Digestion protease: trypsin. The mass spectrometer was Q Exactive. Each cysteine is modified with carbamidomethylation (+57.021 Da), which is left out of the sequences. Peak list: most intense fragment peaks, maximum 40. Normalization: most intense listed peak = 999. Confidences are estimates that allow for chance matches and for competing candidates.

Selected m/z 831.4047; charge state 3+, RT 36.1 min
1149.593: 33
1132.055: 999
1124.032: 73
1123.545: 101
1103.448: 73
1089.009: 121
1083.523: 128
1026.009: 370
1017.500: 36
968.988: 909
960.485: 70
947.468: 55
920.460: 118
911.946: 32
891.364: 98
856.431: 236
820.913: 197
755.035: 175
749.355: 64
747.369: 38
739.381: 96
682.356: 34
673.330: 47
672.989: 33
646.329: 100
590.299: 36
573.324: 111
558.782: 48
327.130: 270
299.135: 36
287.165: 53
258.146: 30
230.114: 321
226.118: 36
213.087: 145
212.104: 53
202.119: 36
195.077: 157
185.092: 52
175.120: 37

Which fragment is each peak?
175.120: y1 +R; 573.324: y4 +RNQ; 287.165: y4^2; 590.299: y10^2; 682.356: y12^2 +AL; 739.381: y13^2 +N; 820.913: y14^2 +Y; 856.431: y15^2 +A; 920.460: y16^2 +Q; 968.988: y17^2 +P; 1026.009: y18^2 +N; 1083.523: y19^2 +D; 1132.055: y20^2 +P; 755.035: y20^3; 230.114: b2 +TQ; 911.946: y16-NH3^2; 1017.500: y18-NH3^2; 1123.545: y20-NH3^2; 212.104: b2-H2O; 213.087: b2-NH3; 202.119: a2; 226.118: internal QP; 327.130: internal PDN

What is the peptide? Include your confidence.
TQPDNPQAYNALGYSLADRNQR - very strong, 99%